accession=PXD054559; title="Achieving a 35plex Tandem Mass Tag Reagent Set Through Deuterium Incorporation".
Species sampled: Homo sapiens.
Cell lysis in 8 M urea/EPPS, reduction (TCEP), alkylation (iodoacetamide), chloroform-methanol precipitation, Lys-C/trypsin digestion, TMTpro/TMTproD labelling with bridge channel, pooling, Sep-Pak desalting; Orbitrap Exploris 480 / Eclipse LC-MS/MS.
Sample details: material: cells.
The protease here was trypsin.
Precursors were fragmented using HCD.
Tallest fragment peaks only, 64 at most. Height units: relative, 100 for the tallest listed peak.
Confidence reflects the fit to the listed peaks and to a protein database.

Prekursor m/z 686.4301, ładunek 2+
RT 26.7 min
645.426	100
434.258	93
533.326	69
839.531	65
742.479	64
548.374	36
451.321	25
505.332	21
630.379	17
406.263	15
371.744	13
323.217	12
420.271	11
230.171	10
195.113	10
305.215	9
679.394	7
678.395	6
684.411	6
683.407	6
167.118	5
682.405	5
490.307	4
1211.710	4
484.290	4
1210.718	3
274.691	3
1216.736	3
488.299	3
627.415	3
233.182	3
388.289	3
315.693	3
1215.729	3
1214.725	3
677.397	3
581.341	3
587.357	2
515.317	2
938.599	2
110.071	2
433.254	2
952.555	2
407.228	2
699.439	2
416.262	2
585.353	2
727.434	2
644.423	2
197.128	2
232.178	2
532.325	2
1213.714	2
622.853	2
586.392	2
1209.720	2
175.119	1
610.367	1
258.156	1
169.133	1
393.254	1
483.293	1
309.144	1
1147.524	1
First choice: (+304.21)-EVPPPPK(+304.21) 0.99
Mods: a TMTpro tag on the N-terminus and a TMTpro tag on K7
Chemical formula: C52[13C]14H108N10[15N]4O16
Monoisotopic mass: 1370.8419 Da
Precursor mass error: +2.7 ppm
Matched intensity: 81%
Bond coverage: 6 of 6
Observed mass: 1370.846 Da
Marked peaks:
645.426	100 (y3)
434.258	93 (b1)
533.326	69 (b2)
839.531	65 (y5)
742.479	64 (y4)
548.374	36 (y2)
451.321	25 (y1)
505.332	21 (a2)
630.379	17 (b3)
406.263	15 (a1)
371.744	13 (y4 2+)
323.217	12 (?)
420.271	11 (y5 2+)
230.171	10 (?)
195.113	10 (int(PP))
305.215	9 (intact tag)
679.394	7 (?)
678.395	6 (?)
684.411	6 (?)
683.407	6 (?)
167.118	5 (int(PP-CO))
682.405	5 (?)
490.307	4 (?)
1211.710	4 (?)
484.290	4 (?)
1210.718	3 (?)
274.691	3 (?)
1216.736	3 (?)
488.299	3 (?)
627.415	3 (y3-H2O)
233.182	3 (?)
388.289	3 (?)
315.693	3 (?)
1215.729	3 (?)
1214.725	3 (?)
677.397	3 (?)
581.341	3 (?)
587.357	2 (?)
515.317	2 (b2-H2O)
938.599	2 (y6)
110.071	2 (?)
433.254	2 (?)
952.555	2 (?)
407.228	2 (?)
699.439	2 (a4)
416.262	2 (?)
585.353	2 (?)
727.434	2 (b4)
644.423	2 (?)
197.128	2 (int(VP))
232.178	2 (?)
532.325	2 (?)
1213.714	2 (?)
622.853	2 (?)
586.392	2 (?)
1209.720	2 (?)
175.119	1 (?)
610.367	1 (?)
258.156	1 (?)
169.133	1 (int(VP-CO))
393.254	1 (?)
483.293	1 (?)
309.144	1 (?)
1147.524	1 (?)